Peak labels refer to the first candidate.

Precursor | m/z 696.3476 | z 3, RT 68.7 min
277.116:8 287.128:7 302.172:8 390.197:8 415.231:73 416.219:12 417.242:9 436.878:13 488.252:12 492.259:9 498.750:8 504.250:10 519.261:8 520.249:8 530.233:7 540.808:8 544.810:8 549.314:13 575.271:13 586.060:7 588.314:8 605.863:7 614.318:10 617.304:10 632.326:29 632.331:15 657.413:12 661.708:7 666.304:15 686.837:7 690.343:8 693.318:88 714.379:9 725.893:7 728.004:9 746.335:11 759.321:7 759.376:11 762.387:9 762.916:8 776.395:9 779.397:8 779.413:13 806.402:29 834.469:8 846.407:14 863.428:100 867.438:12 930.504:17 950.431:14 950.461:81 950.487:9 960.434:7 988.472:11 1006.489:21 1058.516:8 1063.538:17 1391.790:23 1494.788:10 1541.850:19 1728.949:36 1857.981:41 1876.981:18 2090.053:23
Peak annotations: 415.23 = y4; 693.32 = y6 +YD; 806.40 = y7 +I; 863.43 = y8 +G; 950.46 = y9 +S; 1063.54 = y10 +I; 632.33 = b5; 779.40 = b6 +F; 846.41 = y8-NH3; 776.40 = y15-NH3++; 614.32 = b5-H2O; 1006.49 = b9-H2O; 690.34 = precursor-H2O+++; 277.12 = internal EF; 302.17 = internal TIS
Possible sequences:
* LEEFIFSGTISGIYDPNGK, probability 0.90
Chemical formula: C96H143N21O31
Calculated mass: 2086.0259 Da
Bond coverage: 8 of 18
Precursor neutral mass: 2086.021 Da

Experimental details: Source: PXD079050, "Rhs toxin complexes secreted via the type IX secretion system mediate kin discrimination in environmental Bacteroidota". In terms of species, the sample is from Chryseobacterium nematophagum. Enzyme: trypsin. Which instrument? timsTOF HT.